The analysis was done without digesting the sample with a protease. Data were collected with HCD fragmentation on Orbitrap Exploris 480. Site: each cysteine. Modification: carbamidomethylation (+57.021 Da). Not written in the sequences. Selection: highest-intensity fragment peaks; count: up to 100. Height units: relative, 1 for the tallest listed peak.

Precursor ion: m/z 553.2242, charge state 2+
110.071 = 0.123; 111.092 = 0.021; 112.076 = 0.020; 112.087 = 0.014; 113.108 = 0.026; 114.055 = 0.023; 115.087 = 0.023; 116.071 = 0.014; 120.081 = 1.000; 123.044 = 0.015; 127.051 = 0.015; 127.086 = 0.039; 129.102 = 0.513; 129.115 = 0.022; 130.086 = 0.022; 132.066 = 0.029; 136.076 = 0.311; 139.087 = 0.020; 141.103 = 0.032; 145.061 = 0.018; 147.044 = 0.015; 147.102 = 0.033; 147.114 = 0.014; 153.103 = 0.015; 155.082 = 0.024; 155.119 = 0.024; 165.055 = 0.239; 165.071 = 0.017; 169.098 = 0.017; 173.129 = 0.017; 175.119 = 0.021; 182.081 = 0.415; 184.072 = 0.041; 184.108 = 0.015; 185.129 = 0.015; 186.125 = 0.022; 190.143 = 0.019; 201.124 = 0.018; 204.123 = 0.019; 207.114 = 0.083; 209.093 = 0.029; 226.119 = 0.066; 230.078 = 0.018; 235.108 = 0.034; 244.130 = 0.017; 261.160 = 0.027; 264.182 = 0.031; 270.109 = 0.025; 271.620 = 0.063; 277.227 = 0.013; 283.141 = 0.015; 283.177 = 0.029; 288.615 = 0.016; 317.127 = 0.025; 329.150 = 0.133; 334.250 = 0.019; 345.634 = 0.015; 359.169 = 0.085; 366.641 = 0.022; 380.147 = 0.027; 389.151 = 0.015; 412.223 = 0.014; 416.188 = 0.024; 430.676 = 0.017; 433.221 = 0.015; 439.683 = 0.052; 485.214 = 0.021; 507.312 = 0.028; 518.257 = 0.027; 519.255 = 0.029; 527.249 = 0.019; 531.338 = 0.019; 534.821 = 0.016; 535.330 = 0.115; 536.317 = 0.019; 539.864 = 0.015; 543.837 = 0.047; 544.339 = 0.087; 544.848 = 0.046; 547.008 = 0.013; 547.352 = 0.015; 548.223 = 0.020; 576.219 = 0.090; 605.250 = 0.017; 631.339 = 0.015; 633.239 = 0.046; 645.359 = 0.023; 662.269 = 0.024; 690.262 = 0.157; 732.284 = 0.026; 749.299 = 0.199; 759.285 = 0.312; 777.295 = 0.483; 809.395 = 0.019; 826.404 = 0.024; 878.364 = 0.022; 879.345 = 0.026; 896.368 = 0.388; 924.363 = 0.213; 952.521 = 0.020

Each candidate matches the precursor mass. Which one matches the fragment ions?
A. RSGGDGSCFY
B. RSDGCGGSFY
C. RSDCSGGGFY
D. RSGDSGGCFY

The answer is B.

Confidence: high, 99%
Labelled peaks: y1 = 182.081, y2 = 329.150, b3 = 359.169, b4 = 416.188, b5 = 576.219, b5^2 = 288.615, b6 = 633.239, b6^2 = 317.127, b7 = 690.262, b7^2 = 345.634, b8 = 777.295, b8^2 = 389.151, b9 = 924.363, b8-18 = 759.285, b8-18^2 = 380.147, a1 = 129.115, a5 = 548.223, a6 = 605.250, a7 = 662.269, a8 = 749.299, a9 = 896.368, internal GS-18 = 127.051, internal GS = 145.061, internal SF-28 = 207.114, internal SF = 235.108, immonium R-17 = 112.087, immonium F = 120.081, immonium Y = 136.076